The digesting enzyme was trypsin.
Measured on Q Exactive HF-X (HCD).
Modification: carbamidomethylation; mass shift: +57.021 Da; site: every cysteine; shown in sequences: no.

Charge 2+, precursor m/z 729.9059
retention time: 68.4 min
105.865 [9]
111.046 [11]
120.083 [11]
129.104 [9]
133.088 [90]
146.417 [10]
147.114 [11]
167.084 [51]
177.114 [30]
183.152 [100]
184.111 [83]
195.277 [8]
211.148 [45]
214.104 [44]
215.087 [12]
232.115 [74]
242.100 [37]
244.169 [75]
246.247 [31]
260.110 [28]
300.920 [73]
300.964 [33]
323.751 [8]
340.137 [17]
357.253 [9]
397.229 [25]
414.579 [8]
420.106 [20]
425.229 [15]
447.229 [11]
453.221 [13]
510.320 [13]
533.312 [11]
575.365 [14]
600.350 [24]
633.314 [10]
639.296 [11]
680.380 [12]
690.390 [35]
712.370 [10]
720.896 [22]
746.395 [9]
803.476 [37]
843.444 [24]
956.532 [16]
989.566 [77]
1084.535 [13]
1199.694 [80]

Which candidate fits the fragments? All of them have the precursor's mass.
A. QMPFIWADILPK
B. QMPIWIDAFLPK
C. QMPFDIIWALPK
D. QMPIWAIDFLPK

Candidate B. In terms of matched b and y ions, the counts are 6 for A, 9 for B, 6 for C and 7 for D.

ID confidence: 99%
Ion assignments:
mz,ion
120.083,Imm-F
129.104,y1-H2O
147.114,y1
232.115,a2
242.100,b2-H2O
244.169,y2
260.110,b2
340.137,b3-NH3
357.253,y3
397.229,PIW internal
447.229,IDAF internal
453.221,b4-NH3
575.365,y5
600.350,y10++
639.296,b5-NH3
690.390,y6
720.896,prec-H2O++
803.476,y7
989.566,y8
1084.535,b9-H2O
1199.694,y10